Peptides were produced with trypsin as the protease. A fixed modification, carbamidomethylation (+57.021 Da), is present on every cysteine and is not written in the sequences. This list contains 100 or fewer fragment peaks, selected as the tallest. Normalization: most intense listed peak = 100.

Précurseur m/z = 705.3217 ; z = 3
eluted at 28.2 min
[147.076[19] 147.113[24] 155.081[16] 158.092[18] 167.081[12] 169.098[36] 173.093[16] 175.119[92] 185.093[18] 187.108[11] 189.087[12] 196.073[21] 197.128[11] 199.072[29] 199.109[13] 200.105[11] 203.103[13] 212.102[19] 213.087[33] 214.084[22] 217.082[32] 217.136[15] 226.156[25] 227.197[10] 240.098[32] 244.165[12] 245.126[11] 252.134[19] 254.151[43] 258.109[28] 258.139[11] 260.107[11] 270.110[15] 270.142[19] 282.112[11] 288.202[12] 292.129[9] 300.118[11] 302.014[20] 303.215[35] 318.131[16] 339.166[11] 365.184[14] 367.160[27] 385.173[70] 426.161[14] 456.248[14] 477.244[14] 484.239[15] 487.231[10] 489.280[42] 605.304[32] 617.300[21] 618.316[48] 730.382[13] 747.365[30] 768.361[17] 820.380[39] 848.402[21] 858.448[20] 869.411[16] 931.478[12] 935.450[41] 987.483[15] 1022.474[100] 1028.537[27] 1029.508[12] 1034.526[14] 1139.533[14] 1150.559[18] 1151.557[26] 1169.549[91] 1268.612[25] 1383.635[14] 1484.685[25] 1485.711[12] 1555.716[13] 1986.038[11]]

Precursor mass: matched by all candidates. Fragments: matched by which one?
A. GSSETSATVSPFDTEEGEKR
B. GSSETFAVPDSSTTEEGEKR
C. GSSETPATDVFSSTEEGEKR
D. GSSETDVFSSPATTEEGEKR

Choose C, GSSETPATDVFSSTEEGEKR. For the b and y ions, the match counts are 7 for A, 6 for B, 13 for C and 6 for D.

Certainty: 99%
Peak labels:
mz,ion
158.09,y1-NH3
175.12,y1
214.08,b3-H2O
300.12,SET-H2O internal
303.22,y2
318.13,SET internal
365.18,y6-H2O^2+
385.17,PATD internal
484.24,PATDV internal
489.28,y4
618.32,y5
747.37,y6
848.40,y7
935.45,y8
1022.47,y9
1169.55,y10
1268.61,y11
1383.64,y12
1484.69,y13
1555.72,y14